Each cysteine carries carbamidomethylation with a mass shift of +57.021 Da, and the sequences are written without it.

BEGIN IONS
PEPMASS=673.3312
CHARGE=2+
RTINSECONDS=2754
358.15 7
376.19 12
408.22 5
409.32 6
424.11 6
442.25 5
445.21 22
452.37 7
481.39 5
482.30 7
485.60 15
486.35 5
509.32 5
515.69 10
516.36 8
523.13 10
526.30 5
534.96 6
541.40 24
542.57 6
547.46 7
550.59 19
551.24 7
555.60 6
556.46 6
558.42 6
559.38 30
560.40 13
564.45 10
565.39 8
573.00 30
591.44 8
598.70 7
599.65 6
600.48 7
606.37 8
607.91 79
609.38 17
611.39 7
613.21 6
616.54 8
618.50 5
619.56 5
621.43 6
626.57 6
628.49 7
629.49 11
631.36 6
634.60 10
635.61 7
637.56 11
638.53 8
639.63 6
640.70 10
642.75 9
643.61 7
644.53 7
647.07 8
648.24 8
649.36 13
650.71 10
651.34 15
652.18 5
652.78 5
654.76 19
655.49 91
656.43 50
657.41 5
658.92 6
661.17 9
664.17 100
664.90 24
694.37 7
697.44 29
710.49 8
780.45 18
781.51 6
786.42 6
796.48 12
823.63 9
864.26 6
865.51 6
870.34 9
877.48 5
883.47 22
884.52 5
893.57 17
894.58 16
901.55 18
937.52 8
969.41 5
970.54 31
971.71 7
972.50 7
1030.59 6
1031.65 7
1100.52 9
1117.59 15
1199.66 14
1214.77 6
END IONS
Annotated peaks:
560.40  y5
697.44  y6
796.48  y7
970.54  y9
1117.59  y10
559.38  y10^2
1214.77  y11
607.91  y11^2
376.19  b3
649.36  b6
786.42  b7
901.55  b8
972.50  b9
1100.52  b10
1199.66  b11
865.51  y8-H2O
358.15  b3-H2O
445.21  b4-H2O
631.36  b6-H2O
883.47  y8 or b8-H2O
664.17  parent-H2O^2
971.71  y9+i
Leading candidate: MPFSSVHDAQVK (very high)
Mods: none
Precursor mass error: -1.3 ppm
Bonds covered: 10 of 11
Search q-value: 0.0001
Protein: Uncharacterized protein (NWMN_2376, A0A0H3KIR9)
Position in protein: 59-70
Neutral mass: 1344.648 Da

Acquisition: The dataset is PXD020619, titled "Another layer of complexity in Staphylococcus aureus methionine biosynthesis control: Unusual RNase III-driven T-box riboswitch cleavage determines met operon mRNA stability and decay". Species sampled: Staphylococcus aureus subsp. aureus str. Newman. Proteins were digested with trypsin. Which fragmentation method? CID. Fragment m/z values are accurate only to about 0.5.